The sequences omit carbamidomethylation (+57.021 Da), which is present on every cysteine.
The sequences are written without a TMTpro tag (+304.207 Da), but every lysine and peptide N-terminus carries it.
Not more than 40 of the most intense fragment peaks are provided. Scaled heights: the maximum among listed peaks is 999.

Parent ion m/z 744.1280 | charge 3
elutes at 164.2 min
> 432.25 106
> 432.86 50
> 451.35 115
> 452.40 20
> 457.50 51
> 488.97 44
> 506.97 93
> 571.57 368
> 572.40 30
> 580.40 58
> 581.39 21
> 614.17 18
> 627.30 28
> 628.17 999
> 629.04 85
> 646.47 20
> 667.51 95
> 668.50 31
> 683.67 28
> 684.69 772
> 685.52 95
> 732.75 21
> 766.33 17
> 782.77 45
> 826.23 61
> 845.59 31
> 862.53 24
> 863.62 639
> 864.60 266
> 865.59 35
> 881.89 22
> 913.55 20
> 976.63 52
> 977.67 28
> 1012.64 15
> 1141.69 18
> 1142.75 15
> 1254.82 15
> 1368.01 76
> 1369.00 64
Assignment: DLLPVAVEILPVSEK (99%)
Theoretical neutral mass: 2229.3481 Da
Mass error: +6.3 ppm
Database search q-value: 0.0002
Protein match: Helicase SRCAP (SRCAP, Q6ZRS2)
Location: 2584-2598
Matched peaks: y1 451.35, y2 580.40, y3 667.51, y5 863.62, y5²⁺ 432.25, y6 976.63, y6²⁺ 488.97, b3 646.47, b6 913.55, b7 1012.64, b7²⁺ 506.97, b8 1141.69, b8²⁺ 571.57, b9 1254.82, b9²⁺ 628.17, b10 1368.01, b10²⁺ 684.69, b12²⁺ 782.77, b13²⁺ 826.23, y5-H2O 845.59, y1 iso1 452.40, y2 iso1 581.39, y3 iso1 668.50, y5 iso1 864.60, y6 iso1 977.67, b8 iso1 1142.75, b10 iso1 1369.00

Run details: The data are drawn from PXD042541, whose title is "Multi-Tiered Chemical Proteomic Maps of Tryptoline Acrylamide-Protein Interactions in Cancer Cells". The sample comes from Homo sapiens. Peptides were produced with trypsin as the protease. Peptides were fragmented with CID. The fragment scans are low resolution (about ±0.5 m/z).